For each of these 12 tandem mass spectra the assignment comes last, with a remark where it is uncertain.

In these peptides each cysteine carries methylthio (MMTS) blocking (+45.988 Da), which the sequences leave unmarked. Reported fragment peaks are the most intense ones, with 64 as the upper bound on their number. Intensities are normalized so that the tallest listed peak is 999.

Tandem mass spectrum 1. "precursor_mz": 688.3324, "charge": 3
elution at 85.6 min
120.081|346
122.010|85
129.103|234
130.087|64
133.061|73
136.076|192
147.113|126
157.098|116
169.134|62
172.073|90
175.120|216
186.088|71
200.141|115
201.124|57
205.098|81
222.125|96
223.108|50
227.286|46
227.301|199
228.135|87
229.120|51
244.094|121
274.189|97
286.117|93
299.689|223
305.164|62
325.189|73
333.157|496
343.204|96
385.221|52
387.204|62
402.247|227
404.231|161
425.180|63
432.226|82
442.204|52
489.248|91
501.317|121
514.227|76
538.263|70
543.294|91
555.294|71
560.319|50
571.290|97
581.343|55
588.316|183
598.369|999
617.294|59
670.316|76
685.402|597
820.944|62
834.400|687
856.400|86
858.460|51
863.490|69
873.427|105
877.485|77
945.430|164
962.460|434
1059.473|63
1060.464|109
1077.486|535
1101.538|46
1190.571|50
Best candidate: FGQVGVGNNLDQCSPVQVR - very strong, 99%
Elemental formula: C86H139N27O28S2
Monoisotopic mass: 2061.9724 Da
Backbone bonds with an ion: 15 of 18
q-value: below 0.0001
Protein: Ultraviolet-B receptor UVR8 (UVR8, Q9FN03)
Observed mass: 2061.975 Da
What each peak is:
120.081|346 "imm F"
122.010|85 "?"
129.103|234 "int VG-CO"
130.087|64 "?"
133.061|73 "?"
136.076|192 "?"
147.113|126 "?"
157.098|116 "int VG"
169.134|62 "?"
172.073|90 "int GN"
175.120|216 "y1"
186.088|71 "int GQ"
200.141|115 "int QV-CO"
201.124|57 "int LD-CO"
205.098|81 "b2"
222.125|96 "?"
223.108|50 "?"
227.286|46 "?"
227.301|199 "?"
228.135|87 "int QV"
229.120|51 "int LD"
244.094|121 "int DQ"
274.189|97 "y2"
286.117|93 "int GNN"
299.689|223 "y5(2+)"
305.164|62 "a3"
325.189|73 "int PVQ"
333.157|496 "b3"
343.204|96 "y6(2+)"
385.221|52 "y3-NH3"
387.204|62 "?"
402.247|227 "y3"
404.231|161 "a4"
425.180|63 "?"
432.226|82 "b4"
442.204|52 "?"
489.248|91 "b5"
501.317|121 "y4"
514.227|76 "?"
538.263|70 "?"
543.294|91 "?"
555.294|71 "?"
560.319|50 "a6"
571.290|97 "b6-NH3"
581.343|55 "y5-NH3"
588.316|183 "b6"
598.369|999 "y5"
617.294|59 "?"
670.316|76 "?"
685.402|597 "y6"
820.944|62 "?"
834.400|687 "y7"
856.400|86 "b9-NH3"
858.460|51 "?"
863.490|69 "?"
873.427|105 "b9"
877.485|77 "?"
945.430|164 "y8-NH3"
962.460|434 "y8"
1059.473|63 "y9-H2O"
1060.464|109 "y9-NH3"
1077.486|535 "y9"
1101.538|46 "b11"
1190.571|50 "y10"

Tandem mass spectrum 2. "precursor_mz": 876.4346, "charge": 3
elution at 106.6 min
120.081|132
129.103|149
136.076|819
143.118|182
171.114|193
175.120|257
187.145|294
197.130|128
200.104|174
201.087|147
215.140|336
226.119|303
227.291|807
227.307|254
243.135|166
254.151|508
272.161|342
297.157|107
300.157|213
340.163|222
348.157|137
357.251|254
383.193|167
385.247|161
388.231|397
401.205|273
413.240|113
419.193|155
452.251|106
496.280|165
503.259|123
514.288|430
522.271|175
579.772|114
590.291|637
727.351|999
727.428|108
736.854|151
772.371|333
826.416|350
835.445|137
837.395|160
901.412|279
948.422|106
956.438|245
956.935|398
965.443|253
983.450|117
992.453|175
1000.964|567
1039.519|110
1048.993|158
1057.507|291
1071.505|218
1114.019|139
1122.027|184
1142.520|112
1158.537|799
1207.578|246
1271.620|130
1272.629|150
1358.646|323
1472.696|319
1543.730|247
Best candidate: LTGLELAQEEANSLSNMVHSDNVR - strong, 90%
Elemental formula: C108H179N33O41S
Monoisotopic mass: 2626.2657 Da
Backbone bonds with an ion: 19 of 23
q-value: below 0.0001
Observed mass: 2626.282 Da
What each peak is:
120.081|132 "?"
129.103|149 "?"
136.076|819 "?"
143.118|182 "int GL-CO"
171.114|193 "int GL"
175.120|257 "y1"
187.145|294 "a2"
197.130|128 "b2-H2O"
200.104|174 "int AQ"
201.087|147 "int EA"
215.140|336 "b2"
226.119|303 "?"
227.291|807 "?"
227.307|254 "?"
243.135|166 "int LE"
254.151|508 "b3-H2O"
272.161|342 "b3"
297.157|107 "?"
300.157|213 "int GLE"
340.163|222 "?"
348.157|137 "?"
357.251|254 "a4"
383.193|167 "?"
385.247|161 "b4"
388.231|397 "y3"
401.205|273 "int TGLE"
413.240|113 "int GLEL"
419.193|155 "?"
452.251|106 "?"
496.280|165 "b5-H2O"
503.259|123 "y4"
514.288|430 "b5"
522.271|175 "?"
579.772|114 "y10(2+)"
590.291|637 "y5"
727.351|999 "y6"
727.428|108 "?"
736.854|151 "y13(2+)"
772.371|333 "y14(2+)"
826.416|350 "y7"
835.445|137 "?"
837.395|160 "?"
901.412|279 "y16(2+)"
948.422|106 "?"
956.438|245 "y17-H2O(2+)"
956.935|398 "y17-NH3(2+)"
965.443|253 "y17(2+)"
983.450|117 "?"
992.453|175 "y18-NH3(2+)"
1000.964|567 "y18(2+)"
1039.519|110 "?"
1048.993|158 "y19-NH3(2+)"
1057.507|291 "y19(2+)"
1071.505|218 "y9"
1114.019|139 "?"
1122.027|184 "y20(2+)"
1142.520|112 "?"
1158.537|799 "y10"
1207.578|246 "?"
1271.620|130 "y11"
1272.629|150 "y11 M+1"
1358.646|323 "y12"
1472.696|319 "y13"
1543.730|247 "y14"

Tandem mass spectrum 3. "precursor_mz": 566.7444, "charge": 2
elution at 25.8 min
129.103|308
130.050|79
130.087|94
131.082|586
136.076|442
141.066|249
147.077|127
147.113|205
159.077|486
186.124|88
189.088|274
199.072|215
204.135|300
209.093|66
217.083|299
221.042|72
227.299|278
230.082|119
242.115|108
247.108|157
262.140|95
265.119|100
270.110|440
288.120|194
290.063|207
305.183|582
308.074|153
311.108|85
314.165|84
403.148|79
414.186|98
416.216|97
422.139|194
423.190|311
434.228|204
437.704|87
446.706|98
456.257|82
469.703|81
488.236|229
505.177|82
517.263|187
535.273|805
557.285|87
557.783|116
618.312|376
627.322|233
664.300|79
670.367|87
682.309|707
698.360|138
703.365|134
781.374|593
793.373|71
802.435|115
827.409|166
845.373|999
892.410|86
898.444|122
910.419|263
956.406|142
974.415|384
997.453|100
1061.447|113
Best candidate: ASEYM(+15.99)TETGK - very strong, 99%
Elemental formula: C46H73N11O20S
Monoisotopic mass: 1131.4754 Da
Backbone bonds with an ion: 9 of 9
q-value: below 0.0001
Observed mass: 1131.474 Da
What each peak is:
129.103|308 "y1-H2O"
130.050|79 "?"
130.087|94 "y1-NH3"
131.082|586 "a2"
136.076|442 "imm Y"
141.066|249 "b2-H2O"
147.077|127 "?"
147.113|205 "y1"
159.077|486 "b2"
186.124|88 "y2-H2O"
189.088|274 "int SE-CO"
199.072|215 "int SE-H2O"
204.135|300 "y2"
209.093|66 "?"
217.083|299 "int SE"
221.042|72 "?"
227.299|278 "?"
230.082|119 "?"
242.115|108 "?"
247.108|157 "?"
262.140|95 "?"
265.119|100 "?"
270.110|440 "b3-H2O"
288.120|194 "b3"
290.063|207 "?"
305.183|582 "y3"
308.074|153 "?"
311.108|85 "int YM(+15.99)"
314.165|84 "?"
403.148|79 "?"
414.186|98 "y7-H2O(2+)"
416.216|97 "y4-H2O"
422.139|194 "?"
423.190|311 "y7(2+)"
434.228|204 "y4"
437.704|87 "?"
446.706|98 "?"
456.257|82 "?"
469.703|81 "?"
488.236|229 "?"
505.177|82 "?"
517.263|187 "y5-H2O"
535.273|805 "y5"
557.285|87 "?"
557.783|116 "?"
618.312|376 "y6-CH4SO"
627.322|233 "?"
664.300|79 "y6-H2O"
670.367|87 "?"
682.309|707 "y6"
698.360|138 "?"
703.365|134 "?"
781.374|593 "y7-CH4SO"
793.373|71 "?"
802.435|115 "?"
827.409|166 "?"
845.373|999 "y7"
892.410|86 "?"
898.444|122 "?"
910.419|263 "y8-CH4SO"
956.406|142 "y8-H2O"
974.415|384 "y8"
997.453|100 "y9-CH4SO"
1061.447|113 "y9"

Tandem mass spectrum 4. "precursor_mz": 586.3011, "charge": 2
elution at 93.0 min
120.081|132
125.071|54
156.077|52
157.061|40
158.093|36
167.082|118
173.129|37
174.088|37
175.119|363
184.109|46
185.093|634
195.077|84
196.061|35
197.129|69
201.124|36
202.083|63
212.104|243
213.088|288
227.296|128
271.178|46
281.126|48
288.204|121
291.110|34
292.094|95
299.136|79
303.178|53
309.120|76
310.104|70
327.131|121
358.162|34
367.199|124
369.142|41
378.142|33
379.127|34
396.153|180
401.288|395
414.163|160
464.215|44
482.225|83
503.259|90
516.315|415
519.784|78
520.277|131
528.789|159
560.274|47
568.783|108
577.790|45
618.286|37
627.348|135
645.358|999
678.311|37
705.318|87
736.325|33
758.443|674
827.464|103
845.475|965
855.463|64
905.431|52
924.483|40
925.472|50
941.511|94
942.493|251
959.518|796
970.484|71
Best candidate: DPNSLEDLLR - very strong, 99%
Elemental formula: C49H82N14O19
Monoisotopic mass: 1170.5881 Da
Backbone bonds with an ion: 9 of 9
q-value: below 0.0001
Observed mass: 1170.588 Da
What each peak is:
120.081|132 "?"
125.071|54 "?"
156.077|52 "?"
157.061|40 "?"
158.093|36 "y1-NH3"
167.082|118 "?"
173.129|37 "int SL-CO"
174.088|37 "int NS-CO"
175.119|363 "y1"
184.109|46 "int PN-CO"
185.093|634 "a2"
195.077|84 "b2-H2O"
196.061|35 "?"
197.129|69 "?"
201.124|36 "int SL"
202.083|63 "int NS"
212.104|243 "int PN"
213.088|288 "b2"
227.296|128 "?"
271.178|46 "y2-NH3"
281.126|48 "?"
288.204|121 "y2"
291.110|34 "?"
292.094|95 "?"
299.136|79 "a3"
303.178|53 "?"
309.120|76 "b3-H2O"
310.104|70 "b3-NH3"
327.131|121 "b3"
358.162|34 "int LED"
367.199|124 "?"
369.142|41 "?"
378.142|33 "?"
379.127|34 "?"
396.153|180 "b4-H2O"
401.288|395 "y3"
414.163|160 "b4"
464.215|44 "?"
482.225|83 "?"
503.259|90 "?"
516.315|415 "y4"
519.784|78 "y9-H2O(2+)"
520.277|131 "y9-NH3(2+)"
528.789|159 "y9(2+)"
560.274|47 "?"
568.783|108 "?"
577.790|45 "parent-NH3(2+)"
618.286|37 "?"
627.348|135 "y5-H2O"
645.358|999 "y5"
678.311|37 "?"
705.318|87 "?"
736.325|33 "?"
758.443|674 "y6"
827.464|103 "y7-H2O"
845.475|965 "y7"
855.463|64 "?"
905.431|52 "?"
924.483|40 "?"
925.472|50 "?"
941.511|94 "y8-H2O"
942.493|251 "y8-NH3"
959.518|796 "y8"
970.484|71 "?"

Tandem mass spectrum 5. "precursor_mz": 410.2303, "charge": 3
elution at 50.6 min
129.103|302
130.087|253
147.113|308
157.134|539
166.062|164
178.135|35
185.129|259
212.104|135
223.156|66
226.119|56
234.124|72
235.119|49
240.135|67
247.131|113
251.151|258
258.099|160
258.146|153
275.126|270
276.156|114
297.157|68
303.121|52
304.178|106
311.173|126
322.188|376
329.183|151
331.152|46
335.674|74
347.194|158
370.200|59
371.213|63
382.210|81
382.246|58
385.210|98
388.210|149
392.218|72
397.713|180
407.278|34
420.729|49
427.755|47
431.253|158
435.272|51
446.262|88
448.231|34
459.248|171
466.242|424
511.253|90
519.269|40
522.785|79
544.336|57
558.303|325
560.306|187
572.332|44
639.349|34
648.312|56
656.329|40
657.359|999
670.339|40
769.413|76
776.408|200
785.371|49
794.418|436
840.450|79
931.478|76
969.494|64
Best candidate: LAEEAALAIAEK - very strong, 99%
Elemental formula: C54H93N13O19
Monoisotopic mass: 1227.6711 Da
Backbone bonds with an ion: 6 of 11
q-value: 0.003
Observed mass: 1227.669 Da
What each peak is:
129.103|302 "y1-H2O"
130.087|253 "y1-NH3"
147.113|308 "y1"
157.134|539 "a2"
166.062|164 "?"
178.135|35 "?"
185.129|259 "b2"
212.104|135 "?"
223.156|66 "?"
226.119|56 "?"
234.124|72 "?"
235.119|49 "?"
240.135|67 "?"
247.131|113 "?"
251.151|258 "?"
258.099|160 "?"
258.146|153 "y2-H2O"
275.126|270 "?"
276.156|114 "y2"
297.157|68 "?"
303.121|52 "?"
304.178|106 "?"
311.173|126 "?"
322.188|376 "?"
329.183|151 "y3-H2O"
331.152|46 "?"
335.674|74 "?"
347.194|158 "y3"
370.200|59 "?"
371.213|63 "?"
382.210|81 "?"
382.246|58 "?"
385.210|98 "int EAAL"
388.210|149 "?"
392.218|72 "?"
397.713|180 "?"
407.278|34 "?"
420.729|49 "?"
427.755|47 "?"
431.253|158 "?"
435.272|51 "?"
446.262|88 "?"
448.231|34 "?"
459.248|171 "?"
466.242|424 "?"
511.253|90 "?"
519.269|40 "?"
522.785|79 "y10(2+)"
544.336|57 "?"
558.303|325 "y11(2+)"
560.306|187 "?"
572.332|44 "?"
639.349|34 "?"
648.312|56 "?"
656.329|40 "?"
657.359|999 "?"
670.339|40 "?"
769.413|76 "b8"
776.408|200 "?"
785.371|49 "?"
794.418|436 "?"
840.450|79 "?"
931.478|76 "?"
969.494|64 "?"

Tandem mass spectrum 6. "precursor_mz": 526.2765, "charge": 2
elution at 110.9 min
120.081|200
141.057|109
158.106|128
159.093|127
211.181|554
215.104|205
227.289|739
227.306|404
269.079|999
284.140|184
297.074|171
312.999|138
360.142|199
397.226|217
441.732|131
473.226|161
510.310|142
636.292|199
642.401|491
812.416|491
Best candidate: CFLPWLVK - strong, 90%
Elemental formula: C52H78N10O9S2
Monoisotopic mass: 1050.5395 Da
Backbone bonds with an ion: 2 of 7
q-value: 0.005
Protein: Regulator of nonsense transcripts 1 homolog (UPF1, Q9FJR0)
Observed mass: 1050.538 Da
What each peak is:
120.081|200 "imm F"
141.057|109 "?"
158.106|128 "?"
159.093|127 "imm W"
211.181|554 "?"
215.104|205 "?"
227.289|739 "?"
227.306|404 "?"
269.079|999 "a2"
284.140|184 "?"
297.074|171 "b2"
312.999|138 "?"
360.142|199 "?"
397.226|217 "int LPW"
441.732|131 "?"
473.226|161 "?"
510.310|142 "int LPWL"
636.292|199 "?"
642.401|491 "y5"
812.416|491 "?"

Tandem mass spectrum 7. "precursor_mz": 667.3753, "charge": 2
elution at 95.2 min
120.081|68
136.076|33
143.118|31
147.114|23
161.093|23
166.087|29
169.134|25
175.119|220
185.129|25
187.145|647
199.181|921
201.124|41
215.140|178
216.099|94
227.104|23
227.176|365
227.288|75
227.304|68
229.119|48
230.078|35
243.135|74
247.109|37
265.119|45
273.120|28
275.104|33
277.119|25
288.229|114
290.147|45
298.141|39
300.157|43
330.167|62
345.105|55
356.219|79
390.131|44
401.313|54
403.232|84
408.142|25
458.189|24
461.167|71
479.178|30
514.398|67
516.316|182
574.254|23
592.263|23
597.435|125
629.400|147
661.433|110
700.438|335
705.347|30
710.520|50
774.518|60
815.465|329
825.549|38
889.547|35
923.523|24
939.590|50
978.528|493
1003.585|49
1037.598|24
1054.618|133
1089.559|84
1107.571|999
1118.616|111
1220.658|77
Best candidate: LIEYDALLLDR - strong, 90%
Elemental formula: C61H100N14O19
Monoisotopic mass: 1332.7289 Da
Backbone bonds with an ion: 10 of 10
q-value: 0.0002
Observed mass: 1332.736 Da
What each peak is:
120.081|68 "?"
136.076|33 "imm Y"
143.118|31 "?"
147.114|23 "?"
161.093|23 "?"
166.087|29 "?"
169.134|25 "?"
175.119|220 "y1"
185.129|25 "int AL"
187.145|647 "?"
199.181|921 "a2"
201.124|41 "int LD-CO"
215.140|178 "int IE-CO"
216.099|94 "?"
227.104|23 "?"
227.176|365 "b2"
227.288|75 "?"
227.304|68 "?"
229.119|48 "int LD"
230.078|35 "?"
243.135|74 "int IE"
247.109|37 "?"
265.119|45 "?"
273.120|28 "y2-NH3"
275.104|33 "?"
277.119|25 "?"
288.229|114 "?"
290.147|45 "y2"
298.141|39 "?"
300.157|43 "int DAL"
330.167|62 "?"
345.105|55 "?"
356.219|79 "b3"
390.131|44 "int EYD-H2O"
401.313|54 "?"
403.232|84 "y3"
408.142|25 "int EYD"
458.189|24 "?"
461.167|71 "?"
479.178|30 "int EYDA"
514.398|67 "?"
516.316|182 "y4"
574.254|23 "?"
592.263|23 "?"
597.435|125 "?"
629.400|147 "y5"
661.433|110 "?"
700.438|335 "y6"
705.347|30 "b6"
710.520|50 "?"
774.518|60 "?"
815.465|329 "y7"
825.549|38 "?"
889.547|35 "?"
923.523|24 "?"
939.590|50 "?"
978.528|493 "y8"
1003.585|49 "?"
1037.598|24 "?"
1054.618|133 "?"
1089.559|84 "y9-H2O"
1107.571|999 "y9"
1118.616|111 "?"
1220.658|77 "y10"

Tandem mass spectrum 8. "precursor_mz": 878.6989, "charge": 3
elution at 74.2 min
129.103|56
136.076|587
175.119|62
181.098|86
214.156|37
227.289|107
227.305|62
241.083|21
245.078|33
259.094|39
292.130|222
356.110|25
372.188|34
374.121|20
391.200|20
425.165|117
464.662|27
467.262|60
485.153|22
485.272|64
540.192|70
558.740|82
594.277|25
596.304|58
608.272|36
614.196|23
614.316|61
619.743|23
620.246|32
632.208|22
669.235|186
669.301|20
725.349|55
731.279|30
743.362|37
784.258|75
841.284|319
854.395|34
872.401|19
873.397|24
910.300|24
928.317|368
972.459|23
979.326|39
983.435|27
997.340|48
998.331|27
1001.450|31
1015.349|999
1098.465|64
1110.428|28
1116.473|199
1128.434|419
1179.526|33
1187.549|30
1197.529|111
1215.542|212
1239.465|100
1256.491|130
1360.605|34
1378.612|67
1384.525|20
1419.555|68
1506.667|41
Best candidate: ENKIEEEEDVYQISSGDEDCTR - very strong, 99%
Elemental formula: C105H164N28O47S2
Monoisotopic mass: 2633.0745 Da
Backbone bonds with an ion: 18 of 21
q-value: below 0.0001
Observed mass: 2633.075 Da
What each peak is:
129.103|56 "?"
136.076|587 "imm Y"
175.119|62 "y1"
181.098|86 "?"
214.156|37 "?"
227.289|107 "?"
227.305|62 "?"
241.083|21 "int EE-H2O"
245.078|33 "int ED"
259.094|39 "int EE"
292.130|222 "int YQ"
356.110|25 "int EED-H2O"
372.188|34 "b3"
374.121|20 "int EED"
391.200|20 "int VYQ"
425.165|117 "y3"
464.662|27 "y8(2+)"
467.262|60 "b4-H2O"
485.153|22 "?"
485.272|64 "b4"
540.192|70 "y4"
558.740|82 "b9(2+)"
594.277|25 "?"
596.304|58 "b5-H2O"
608.272|36 "b10(2+)"
614.196|23 "?"
614.316|61 "b5"
619.743|23 "y11-H2O(2+)"
620.246|32 "y11-H2O(2+) M+1"
632.208|22 "?"
669.235|186 "y5"
669.301|20 "?"
725.349|55 "b6-H2O"
731.279|30 "?"
743.362|37 "b6"
784.258|75 "y6"
841.284|319 "y7"
854.395|34 "b7-H2O"
872.401|19 "b7"
873.397|24 "?"
910.300|24 "y8-H2O"
928.317|368 "y8"
972.459|23 "?"
979.326|39 "?"
983.435|27 "b17(2+)"
997.340|48 "y9-H2O"
998.331|27 "y9-NH3"
1001.450|31 "b8"
1015.349|999 "y9"
1098.465|64 "b9-H2O"
1110.428|28 "y10-H2O"
1116.473|199 "b9"
1128.434|419 "y10"
1179.526|33 "?"
1187.549|30 "a10"
1197.529|111 "b10-H2O"
1215.542|212 "b10"
1239.465|100 "y11-NH3"
1256.491|130 "y11"
1360.605|34 "b11-H2O"
1378.612|67 "b11"
1384.525|20 "?"
1419.555|68 "y12"
1506.667|41 "b12"

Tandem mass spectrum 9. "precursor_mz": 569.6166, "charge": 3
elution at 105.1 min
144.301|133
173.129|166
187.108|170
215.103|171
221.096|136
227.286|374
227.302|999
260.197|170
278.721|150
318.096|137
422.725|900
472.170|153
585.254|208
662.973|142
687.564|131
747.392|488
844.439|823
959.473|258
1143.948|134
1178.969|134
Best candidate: VSCLSIVDPGDSDIIK - strong, 90%
Elemental formula: C72H123N17O26S2
Monoisotopic mass: 1705.8267 Da
Backbone bonds with an ion: 5 of 15
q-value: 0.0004
Observed mass: 1705.828 Da
What each peak is:
144.301|133 "?"
173.129|166 "?"
187.108|170 "b2"
215.103|171 "int VD"
221.096|136 "?"
227.286|374 "?"
227.302|999 "?"
260.197|170 "y2"
278.721|150 "?"
318.096|137 "b3-H2O"
422.725|900 "y8(2+)"
472.170|153 "int PGDSD"
585.254|208 "int PGDSDI"
662.973|142 "?"
687.564|131 "?"
747.392|488 "y7"
844.439|823 "y8"
959.473|258 "y9"
1143.948|134 "?"
1178.969|134 "?"

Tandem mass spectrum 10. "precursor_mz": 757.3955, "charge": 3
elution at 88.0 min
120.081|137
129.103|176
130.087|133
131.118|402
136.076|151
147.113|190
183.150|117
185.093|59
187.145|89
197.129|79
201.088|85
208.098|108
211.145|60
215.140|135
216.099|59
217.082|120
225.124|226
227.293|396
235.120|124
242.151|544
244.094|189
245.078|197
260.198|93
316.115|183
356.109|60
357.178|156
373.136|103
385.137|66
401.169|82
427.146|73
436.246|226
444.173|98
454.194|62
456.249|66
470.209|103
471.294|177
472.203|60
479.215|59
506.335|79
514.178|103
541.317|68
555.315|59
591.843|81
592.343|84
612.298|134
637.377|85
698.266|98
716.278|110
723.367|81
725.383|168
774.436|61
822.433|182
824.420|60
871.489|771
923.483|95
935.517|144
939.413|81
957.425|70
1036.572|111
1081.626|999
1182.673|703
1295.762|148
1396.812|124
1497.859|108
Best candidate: IQDEASETTITPLPHMFVIK - very strong, 99%
Elemental formula: C102H164N24O32S
Monoisotopic mass: 2269.1664 Da
Backbone bonds with an ion: 13 of 19
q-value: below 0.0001
Observed mass: 2269.165 Da
What each peak is:
120.081|137 "imm F"
129.103|176 "y1-H2O"
130.087|133 "y1-NH3"
131.118|402 "?"
136.076|151 "?"
147.113|190 "y1"
183.150|117 "int PL-CO"
185.093|59 "?"
187.145|89 "int TI-CO"
197.129|79 "int TI-H2O"
201.088|85 "int EA"
208.098|108 "?"
211.145|60 "int PL"
215.140|135 "int TI"
216.099|59 "int QD-CO"
217.082|120 "int SE"
225.124|226 "b2-NH3"
227.293|396 "?"
235.120|124 "int PH"
242.151|544 "b2"
244.094|189 "int QD"
245.078|197 "int DE"
260.198|93 "y2"
316.115|183 "int DEA"
356.109|60 "?"
357.178|156 "b3"
373.136|103 "int QDE"
385.137|66 "?"
401.169|82 "?"
427.146|73 "?"
436.246|226 "y7(2+)"
444.173|98 "int QDEA"
454.194|62 "?"
456.249|66 "?"
470.209|103 "?"
471.294|177 "?"
472.203|60 "?"
479.215|59 "?"
506.335|79 "y4"
514.178|103 "?"
541.317|68 "y9(2+)"
555.315|59 "?"
591.843|81 "y10(2+)"
592.343|84 "y10(2+) M+1"
612.298|134 "int PHMFV"
637.377|85 "y5"
698.266|98 "?"
716.278|110 "?"
723.367|81 "int PLPHMF"
725.383|168 "int PHMFVI"
774.436|61 "y6"
822.433|182 "?"
824.420|60 "?"
871.489|771 "y7"
923.483|95 "?"
935.517|144 "?"
939.413|81 "?"
957.425|70 "b9-H2O"
1036.572|111 "?"
1081.626|999 "y9"
1182.673|703 "y10"
1295.762|148 "y11"
1396.812|124 "y12"
1497.859|108 "y13"

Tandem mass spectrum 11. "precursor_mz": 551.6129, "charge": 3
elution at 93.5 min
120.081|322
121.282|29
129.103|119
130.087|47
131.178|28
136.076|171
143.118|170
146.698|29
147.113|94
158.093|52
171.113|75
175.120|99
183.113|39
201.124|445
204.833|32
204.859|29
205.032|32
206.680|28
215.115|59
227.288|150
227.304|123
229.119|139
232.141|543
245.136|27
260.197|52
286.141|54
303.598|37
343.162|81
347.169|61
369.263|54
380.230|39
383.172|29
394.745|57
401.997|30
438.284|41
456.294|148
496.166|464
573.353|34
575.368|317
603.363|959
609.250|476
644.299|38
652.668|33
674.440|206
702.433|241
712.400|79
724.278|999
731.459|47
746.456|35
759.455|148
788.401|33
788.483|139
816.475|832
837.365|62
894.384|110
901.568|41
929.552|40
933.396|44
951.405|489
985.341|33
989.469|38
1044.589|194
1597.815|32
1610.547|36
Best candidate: RIVSFVGGIDLCDGR - weak, 50%; RIVSFVGGLDLCDGR - weak, 50%
The sequence fits with Ile and with Leu.
Observed mass: 1651.817 Da
What each peak is (first sequence):
120.081|322 "imm F"
121.282|29 "?"
129.103|119 "?"
130.087|47 "?"
131.178|28 "?"
136.076|171 "?"
143.118|170 "int GI-CO"
146.698|29 "?"
147.113|94 "?"
158.093|52 "y1-NH3"
171.113|75 "int GI"
175.120|99 "y1"
183.113|39 "?"
201.124|445 "int ID-CO"
204.833|32 "?"
204.859|29 "?"
205.032|32 "?"
206.680|28 "?"
215.115|59 "y2-NH3"
227.288|150 "?"
227.304|123 "?"
229.119|139 "int ID"
232.141|543 "y2"
245.136|27 "?"
260.197|52 "?"
286.141|54 "int GID"
303.598|37 "?"
343.162|81 "int GGID"
347.169|61 "y3"
369.263|54 "b3"
380.230|39 "b7(2+)"
383.172|29 "?"
394.745|57 "?"
401.997|30 "?"
438.284|41 "b4-H2O"
456.294|148 "b4"
496.166|464 "y4"
573.353|34 "?"
575.368|317 "a5"
603.363|959 "b5"
609.250|476 "y5"
644.299|38 "?"
652.668|33 "?"
674.440|206 "a6"
702.433|241 "b6"
712.400|79 "?"
724.278|999 "y6"
731.459|47 "a7"
746.456|35 "?"
759.455|148 "b7"
788.401|33 "?"
788.483|139 "a8"
816.475|832 "b8"
837.365|62 "y7"
894.384|110 "y8"
901.568|41 "a9"
929.552|40 "b9"
933.396|44 "y9-H2O"
951.405|489 "y9"
985.341|33 "?"
989.469|38 "?"
1044.589|194 "b10"
1597.815|32 "?"
1610.547|36 "?"

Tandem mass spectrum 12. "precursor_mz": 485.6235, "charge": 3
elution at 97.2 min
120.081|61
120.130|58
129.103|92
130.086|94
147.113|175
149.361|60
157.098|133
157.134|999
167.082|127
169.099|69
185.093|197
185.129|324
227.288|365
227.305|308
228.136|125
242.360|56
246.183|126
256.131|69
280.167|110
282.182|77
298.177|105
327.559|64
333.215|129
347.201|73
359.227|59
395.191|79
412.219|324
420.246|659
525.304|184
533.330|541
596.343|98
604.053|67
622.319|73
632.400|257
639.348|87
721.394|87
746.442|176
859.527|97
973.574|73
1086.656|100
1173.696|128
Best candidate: ALPSLNLNVLSSVK - very strong, 99%
Elemental formula: C65H115N17O20
Monoisotopic mass: 1453.8504 Da
Backbone bonds with an ion: 12 of 13
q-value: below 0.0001
Observed mass: 1453.849 Da
What each peak is:
120.081|61 "?"
120.130|58 "?"
129.103|92 "y1-H2O"
130.086|94 "y1-NH3"
147.113|175 "y1"
149.361|60 "?"
157.098|133 "int PS-CO"
157.134|999 "a2"
167.082|127 "int PS-H2O"
169.099|69 "?"
185.093|197 "int PS"
185.129|324 "b2"
227.288|365 "?"
227.305|308 "?"
228.136|125 "int LN"
242.360|56 "?"
246.183|126 "y2"
256.131|69 "?"
280.167|110 "int LPS-H2O"
282.182|77 "b3"
298.177|105 "int LPS"
327.559|64 "?"
333.215|129 "y3"
347.201|73 "?"
359.227|59 "?"
395.191|79 "?"
412.219|324 "int PSLN"
420.246|659 "y4"
525.304|184 "int PSLNL"
533.330|541 "y5"
596.343|98 "b6"
604.053|67 "?"
622.319|73 "?"
632.400|257 "y6"
639.348|87 "int PSLNLN"
721.394|87 "?"
746.442|176 "y7"
859.527|97 "y8"
973.574|73 "y9"
1086.656|100 "y10"
1173.696|128 "y11"

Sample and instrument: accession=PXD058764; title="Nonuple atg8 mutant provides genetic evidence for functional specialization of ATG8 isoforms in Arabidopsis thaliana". The sample originates from Arabidopsis thaliana. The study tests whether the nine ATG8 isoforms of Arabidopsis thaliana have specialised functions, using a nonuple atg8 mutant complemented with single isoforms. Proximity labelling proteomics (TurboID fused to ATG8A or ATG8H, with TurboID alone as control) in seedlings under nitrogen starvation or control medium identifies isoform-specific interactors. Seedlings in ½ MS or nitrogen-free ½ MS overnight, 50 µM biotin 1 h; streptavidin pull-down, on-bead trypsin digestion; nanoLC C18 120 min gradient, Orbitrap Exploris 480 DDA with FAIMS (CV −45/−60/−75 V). Sample details: strain: Col-0; material: seedlings, 7-day-old; extract: streptavidin pull-down of biotinylated proteins, on-bead trypsin digest. Proteolysis was carried out with trypsin. Note that the data were acquired on Orbitrap Exploris 480 with HCD fragmentation.